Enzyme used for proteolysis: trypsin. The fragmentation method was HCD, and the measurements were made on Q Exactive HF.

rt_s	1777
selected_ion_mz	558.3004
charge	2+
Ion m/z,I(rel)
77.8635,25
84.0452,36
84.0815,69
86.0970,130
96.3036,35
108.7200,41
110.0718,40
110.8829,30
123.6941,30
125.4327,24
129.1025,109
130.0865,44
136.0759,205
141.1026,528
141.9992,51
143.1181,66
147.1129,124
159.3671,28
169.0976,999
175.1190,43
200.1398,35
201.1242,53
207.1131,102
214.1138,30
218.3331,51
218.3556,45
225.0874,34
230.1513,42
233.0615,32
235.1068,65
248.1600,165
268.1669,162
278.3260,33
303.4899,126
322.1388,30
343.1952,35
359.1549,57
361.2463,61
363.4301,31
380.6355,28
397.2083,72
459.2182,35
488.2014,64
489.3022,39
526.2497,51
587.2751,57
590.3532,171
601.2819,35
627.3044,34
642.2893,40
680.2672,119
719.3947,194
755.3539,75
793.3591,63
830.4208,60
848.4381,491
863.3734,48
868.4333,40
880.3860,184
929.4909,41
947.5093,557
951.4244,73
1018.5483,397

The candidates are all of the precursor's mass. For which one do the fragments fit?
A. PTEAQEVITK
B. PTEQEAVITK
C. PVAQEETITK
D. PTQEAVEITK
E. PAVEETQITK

Choice E (PAVEETQITK). How many b and y ions match? 6 for A, 6 for B, 8 for C, 6 for D and 16 for E.

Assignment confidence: 99%
Annotated peaks: 169.0976 = b2, 947.5093 = y8, 141.1026 = a2, 848.4381 = y7, 1018.5483 = y9, 719.3947 = y6, 590.3532 = y5, 248.1600 = y2, 268.1669 = b3, 86.0970 = immonium L/I, 147.1129 = y1, 129.1025 = y1-18, 755.3539 = b7, 397.2083 = b4, 84.0815 = immonium K-17, 488.2014 = int(EETQ), 361.2463 = y3, 830.4208 = y7-18, 359.1549 = int(ETQ), 526.2497 = b5, 130.0865 = y1-17, 230.1513 = y2-18, 929.4909 = y8-18, 868.4333 = b8, 489.3022 = y4, 84.0452 = immonium E-18, 627.3044 = b6